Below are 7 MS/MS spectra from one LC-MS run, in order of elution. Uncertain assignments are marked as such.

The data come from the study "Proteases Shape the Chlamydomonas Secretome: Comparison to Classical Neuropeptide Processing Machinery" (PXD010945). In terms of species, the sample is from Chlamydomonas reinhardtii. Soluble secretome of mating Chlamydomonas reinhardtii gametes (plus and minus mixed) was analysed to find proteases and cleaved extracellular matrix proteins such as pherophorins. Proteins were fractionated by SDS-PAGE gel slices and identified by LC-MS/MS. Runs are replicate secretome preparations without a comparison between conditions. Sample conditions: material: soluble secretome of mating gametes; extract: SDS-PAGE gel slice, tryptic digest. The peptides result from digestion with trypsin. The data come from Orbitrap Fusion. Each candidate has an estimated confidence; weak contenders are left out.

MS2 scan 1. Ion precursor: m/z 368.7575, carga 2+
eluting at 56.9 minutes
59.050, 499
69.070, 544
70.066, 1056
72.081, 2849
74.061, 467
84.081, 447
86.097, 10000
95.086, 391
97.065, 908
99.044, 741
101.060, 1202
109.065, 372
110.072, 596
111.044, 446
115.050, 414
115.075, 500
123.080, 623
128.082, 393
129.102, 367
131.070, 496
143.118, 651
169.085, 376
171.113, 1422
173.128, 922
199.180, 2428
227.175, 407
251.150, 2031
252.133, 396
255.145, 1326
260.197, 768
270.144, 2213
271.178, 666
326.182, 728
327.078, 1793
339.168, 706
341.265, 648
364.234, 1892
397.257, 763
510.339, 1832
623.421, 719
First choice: unassigned

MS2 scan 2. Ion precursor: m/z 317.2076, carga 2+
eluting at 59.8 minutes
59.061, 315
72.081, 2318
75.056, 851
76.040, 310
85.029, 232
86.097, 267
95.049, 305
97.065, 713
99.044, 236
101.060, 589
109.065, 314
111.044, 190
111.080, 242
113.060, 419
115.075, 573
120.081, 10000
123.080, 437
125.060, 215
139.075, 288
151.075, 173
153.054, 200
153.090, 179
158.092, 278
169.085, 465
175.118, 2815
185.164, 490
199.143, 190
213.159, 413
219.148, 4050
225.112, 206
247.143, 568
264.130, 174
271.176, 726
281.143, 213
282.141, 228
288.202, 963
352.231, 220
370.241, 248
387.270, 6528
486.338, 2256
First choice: unknown

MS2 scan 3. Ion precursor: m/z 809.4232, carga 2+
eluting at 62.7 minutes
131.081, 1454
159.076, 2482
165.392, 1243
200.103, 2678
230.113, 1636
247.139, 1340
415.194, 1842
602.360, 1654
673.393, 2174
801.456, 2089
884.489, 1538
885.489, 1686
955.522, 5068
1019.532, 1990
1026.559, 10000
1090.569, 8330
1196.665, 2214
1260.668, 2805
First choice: no peptide assigned

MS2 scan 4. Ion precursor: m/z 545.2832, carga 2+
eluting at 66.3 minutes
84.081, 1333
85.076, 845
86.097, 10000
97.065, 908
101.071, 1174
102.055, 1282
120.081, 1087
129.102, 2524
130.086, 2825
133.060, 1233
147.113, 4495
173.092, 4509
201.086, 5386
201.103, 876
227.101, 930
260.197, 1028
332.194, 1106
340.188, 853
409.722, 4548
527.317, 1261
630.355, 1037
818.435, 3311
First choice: unassigned

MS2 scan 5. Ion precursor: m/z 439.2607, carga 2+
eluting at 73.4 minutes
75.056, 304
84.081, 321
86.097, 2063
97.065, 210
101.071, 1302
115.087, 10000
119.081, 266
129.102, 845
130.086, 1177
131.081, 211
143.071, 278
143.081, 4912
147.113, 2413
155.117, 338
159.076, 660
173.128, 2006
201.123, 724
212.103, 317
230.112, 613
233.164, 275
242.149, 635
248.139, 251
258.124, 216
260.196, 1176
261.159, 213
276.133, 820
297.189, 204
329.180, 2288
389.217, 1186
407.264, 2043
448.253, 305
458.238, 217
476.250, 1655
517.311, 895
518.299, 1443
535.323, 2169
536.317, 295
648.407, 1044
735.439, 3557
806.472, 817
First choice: AASLLFQK
Estimated confidence: low
Could also be: AALSLFQK (very low)
The order of two neighbouring residues is in doubt.
Peak labels for the first candidate:
y1+	147.113
y4+	535.323
y5+	648.407
y6+	735.439
y7+	806.472
b2+	143.081
b3+	230.112
y1-H2O+	129.102
y1-NH3+	130.086
y4-H2O+	517.311
y4-NH3+	518.299
b3-H2O+	212.103
a2+	115.087
int(AS-CO)	131.081
int(AS)	159.076
int(SL-CO)	173.128
int(SL)	201.123
int(LF-CO)	233.164
int(FQ-CO)	248.139
int(LF)	261.159
int(FQ)	276.133
int(LFQ)	389.217
immonium K-NH3	84.081
immonium L/I	86.097
immonium Q	101.071

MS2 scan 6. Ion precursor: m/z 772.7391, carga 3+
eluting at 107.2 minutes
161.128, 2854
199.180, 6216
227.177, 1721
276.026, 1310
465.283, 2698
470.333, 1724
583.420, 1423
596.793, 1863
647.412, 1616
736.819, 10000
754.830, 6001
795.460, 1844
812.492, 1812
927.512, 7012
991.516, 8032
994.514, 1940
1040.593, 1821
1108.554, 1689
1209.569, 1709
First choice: unassigned

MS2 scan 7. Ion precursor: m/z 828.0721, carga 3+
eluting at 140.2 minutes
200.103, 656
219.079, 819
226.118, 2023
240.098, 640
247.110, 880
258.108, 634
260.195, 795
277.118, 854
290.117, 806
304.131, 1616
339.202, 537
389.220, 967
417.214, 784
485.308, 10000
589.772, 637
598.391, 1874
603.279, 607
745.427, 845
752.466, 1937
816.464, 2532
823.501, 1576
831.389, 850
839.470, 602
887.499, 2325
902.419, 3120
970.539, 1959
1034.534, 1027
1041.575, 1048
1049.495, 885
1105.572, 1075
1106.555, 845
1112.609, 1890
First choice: no confident match